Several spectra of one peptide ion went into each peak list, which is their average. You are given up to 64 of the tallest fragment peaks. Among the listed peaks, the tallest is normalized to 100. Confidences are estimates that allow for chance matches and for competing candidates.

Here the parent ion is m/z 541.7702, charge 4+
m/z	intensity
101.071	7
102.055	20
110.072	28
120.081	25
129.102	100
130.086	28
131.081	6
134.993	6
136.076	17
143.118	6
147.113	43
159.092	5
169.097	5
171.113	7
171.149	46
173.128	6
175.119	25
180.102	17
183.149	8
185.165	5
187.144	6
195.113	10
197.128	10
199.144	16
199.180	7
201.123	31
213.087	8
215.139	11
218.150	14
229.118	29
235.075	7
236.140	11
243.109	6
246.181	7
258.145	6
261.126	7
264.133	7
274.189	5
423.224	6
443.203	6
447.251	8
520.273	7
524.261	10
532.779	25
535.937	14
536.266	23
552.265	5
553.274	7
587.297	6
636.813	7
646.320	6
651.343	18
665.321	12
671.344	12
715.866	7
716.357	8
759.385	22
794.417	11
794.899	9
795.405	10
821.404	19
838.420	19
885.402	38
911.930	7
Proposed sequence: VEIM(+15.99)SASEGEHGGYKEIIAK (probable)
Calculated mass: 2163.0518 Da; Protein's organism: Escherichia coli; Order not shown by the fragments: V1-E2, G9-I18
Peak assignments:
y1-H2O	129.102
y1	147.113
a2	201.123
b2	229.118
y1-NH3	130.086
imm H	110.072
y14++	759.385
imm E	102.055
y16++	838.420
y12++	651.343
imm Y	136.076
y2	218.150
y15++ 13C	795.405
y15++	794.899
y13++ 13C	716.357
y13++	715.866
y17++	911.930

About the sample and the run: Derived from Escherichia coli. Spectra were acquired by HCD fragmentation.